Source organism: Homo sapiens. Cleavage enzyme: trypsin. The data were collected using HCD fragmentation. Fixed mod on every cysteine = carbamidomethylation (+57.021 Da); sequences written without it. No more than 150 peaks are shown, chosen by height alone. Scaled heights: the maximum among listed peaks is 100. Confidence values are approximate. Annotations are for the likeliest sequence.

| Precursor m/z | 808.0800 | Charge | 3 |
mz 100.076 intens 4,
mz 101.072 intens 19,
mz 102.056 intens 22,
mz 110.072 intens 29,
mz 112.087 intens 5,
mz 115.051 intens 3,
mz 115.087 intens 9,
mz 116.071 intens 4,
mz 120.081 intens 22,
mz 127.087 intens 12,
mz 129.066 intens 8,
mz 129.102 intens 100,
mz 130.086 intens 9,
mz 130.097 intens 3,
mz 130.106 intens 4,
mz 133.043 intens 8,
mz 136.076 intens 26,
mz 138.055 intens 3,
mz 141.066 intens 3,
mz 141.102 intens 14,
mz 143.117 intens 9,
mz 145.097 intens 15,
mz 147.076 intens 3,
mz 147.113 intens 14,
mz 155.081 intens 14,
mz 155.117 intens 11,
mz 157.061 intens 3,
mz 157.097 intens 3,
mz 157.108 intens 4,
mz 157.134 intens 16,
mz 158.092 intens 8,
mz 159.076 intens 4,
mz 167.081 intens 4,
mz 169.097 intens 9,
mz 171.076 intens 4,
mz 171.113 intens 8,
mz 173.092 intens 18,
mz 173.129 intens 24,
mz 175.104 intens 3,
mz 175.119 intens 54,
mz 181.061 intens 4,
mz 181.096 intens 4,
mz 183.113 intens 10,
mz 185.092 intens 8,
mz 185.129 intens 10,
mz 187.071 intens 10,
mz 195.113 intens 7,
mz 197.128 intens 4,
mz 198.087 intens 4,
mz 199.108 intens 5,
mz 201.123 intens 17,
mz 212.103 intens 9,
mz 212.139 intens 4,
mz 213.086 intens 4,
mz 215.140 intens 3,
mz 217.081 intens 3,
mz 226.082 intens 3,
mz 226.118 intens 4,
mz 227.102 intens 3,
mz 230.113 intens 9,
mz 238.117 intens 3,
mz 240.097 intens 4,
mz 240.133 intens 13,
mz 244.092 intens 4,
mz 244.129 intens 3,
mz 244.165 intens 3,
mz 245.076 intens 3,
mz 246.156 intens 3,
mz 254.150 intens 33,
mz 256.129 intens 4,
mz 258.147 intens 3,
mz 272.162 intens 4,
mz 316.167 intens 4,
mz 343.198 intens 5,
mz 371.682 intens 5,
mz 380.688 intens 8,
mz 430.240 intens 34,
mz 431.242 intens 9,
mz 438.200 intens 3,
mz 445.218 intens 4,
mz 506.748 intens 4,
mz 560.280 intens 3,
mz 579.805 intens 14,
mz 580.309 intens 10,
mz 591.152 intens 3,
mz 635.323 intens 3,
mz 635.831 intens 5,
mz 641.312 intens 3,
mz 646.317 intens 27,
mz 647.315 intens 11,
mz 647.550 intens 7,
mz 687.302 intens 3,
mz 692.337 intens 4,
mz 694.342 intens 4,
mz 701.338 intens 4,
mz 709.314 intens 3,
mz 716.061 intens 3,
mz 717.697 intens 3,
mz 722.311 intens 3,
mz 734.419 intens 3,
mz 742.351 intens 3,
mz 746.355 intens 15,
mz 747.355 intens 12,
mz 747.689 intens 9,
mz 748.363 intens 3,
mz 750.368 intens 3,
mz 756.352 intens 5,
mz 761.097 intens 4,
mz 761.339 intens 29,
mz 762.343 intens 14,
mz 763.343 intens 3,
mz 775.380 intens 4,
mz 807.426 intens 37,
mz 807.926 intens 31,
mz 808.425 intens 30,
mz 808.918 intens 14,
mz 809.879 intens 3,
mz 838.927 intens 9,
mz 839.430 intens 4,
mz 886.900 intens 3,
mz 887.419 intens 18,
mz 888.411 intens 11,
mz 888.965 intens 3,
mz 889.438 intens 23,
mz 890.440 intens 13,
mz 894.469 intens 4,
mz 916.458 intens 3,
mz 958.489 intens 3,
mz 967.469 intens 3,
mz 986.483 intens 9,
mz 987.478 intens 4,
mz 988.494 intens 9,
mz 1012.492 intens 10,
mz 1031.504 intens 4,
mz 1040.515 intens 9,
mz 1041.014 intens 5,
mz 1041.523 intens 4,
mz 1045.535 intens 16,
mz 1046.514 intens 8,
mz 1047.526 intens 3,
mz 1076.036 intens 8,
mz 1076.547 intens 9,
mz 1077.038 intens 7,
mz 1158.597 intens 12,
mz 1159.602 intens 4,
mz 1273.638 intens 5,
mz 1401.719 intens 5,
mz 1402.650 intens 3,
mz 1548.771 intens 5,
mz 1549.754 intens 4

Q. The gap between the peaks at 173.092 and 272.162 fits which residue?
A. The gap equals 99.070 and corresponds to valine (V), which has a residue mass of 99.068.

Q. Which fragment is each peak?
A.
y1	175.119
y2	246.156
y4	430.240
y6	646.317
y7	761.339
y8	889.438
y8^2	445.218
y9	988.494
y10	1045.535
y11	1158.597
y11^2	579.805
y12	1273.638
y13	1401.719
y13^2	701.338
y14	1548.771
y15^2	838.927
y19^2	1040.515
y20^2	1076.036
y20^3	717.697
b2	173.092
b3	272.162
b4	343.198
b8	746.355
b17^2	888.965
y1-H2O	157.108
y1-NH3	158.092
y3-NH3	316.167
y13-H2O^2	692.337
y19-H2O^2	1031.504
b2-H2O	155.081
b3-H2O	254.150
a2	145.097
a3	244.165
internal PSA-H2O	238.117
internal PSA	256.129
Q immonium	101.072
E immonium	102.056
R-NH3 immonium	112.087
F immonium	120.081
y4 13C	431.242
y11^2 13C	580.309
y6 13C	647.315
b8 13C	747.355
b8 13C2	748.363
y7 13C	762.343
y7 13C2	763.343
y15^2 13C	839.430
y8 13C	890.440
y19^2 13C	1041.014
y19^2 13C2	1041.523
y20^2 13C	1076.547
y11 13C	1159.602

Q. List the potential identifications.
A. ATVASSTQKFQDLGVKN(+0.98)SEPSAR (99%)